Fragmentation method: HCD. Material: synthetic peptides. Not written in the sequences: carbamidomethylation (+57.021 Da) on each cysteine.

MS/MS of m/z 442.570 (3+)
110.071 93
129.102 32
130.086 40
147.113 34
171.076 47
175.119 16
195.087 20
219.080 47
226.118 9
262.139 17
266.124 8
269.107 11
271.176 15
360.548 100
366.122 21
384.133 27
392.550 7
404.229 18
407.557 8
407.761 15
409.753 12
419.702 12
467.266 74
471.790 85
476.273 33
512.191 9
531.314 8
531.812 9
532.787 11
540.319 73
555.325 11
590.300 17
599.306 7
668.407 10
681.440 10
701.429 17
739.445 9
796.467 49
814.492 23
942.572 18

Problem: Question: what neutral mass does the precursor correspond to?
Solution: 1324.688 Da, from (m/z − 1.00728) × 3.

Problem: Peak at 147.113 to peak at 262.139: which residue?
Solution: Spacing 115.026 -> aspartate (D), residue mass 115.027.

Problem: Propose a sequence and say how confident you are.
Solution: DMHGALGRLLDK
Estimated probability: 99%
Alternatives: n/a

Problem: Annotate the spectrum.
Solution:
ion	m/z
y1 +K	147.113
y2 +D	262.139
y6	701.429
y7 2+ +L	407.761
y9 +GA	942.572
y9 2+	471.790
y10 2+ +H	540.319
y10 3+	360.548
y11 3+ +M	404.229
b3 +DMH	384.133
b5 +GA	512.191
b8 2+ +LGR	419.702
b10 2+ +LL	532.787
b11 2+ +D	590.300
y1-H2O	129.102
y1-NH3	130.086
y10-H2O 2+	531.314
b3-H2O	366.122
a2	219.080
internal HG	195.087
internal HGA	266.124
internal MH	269.107
immonium H	110.071
y10-H2O 2+ isotope	531.812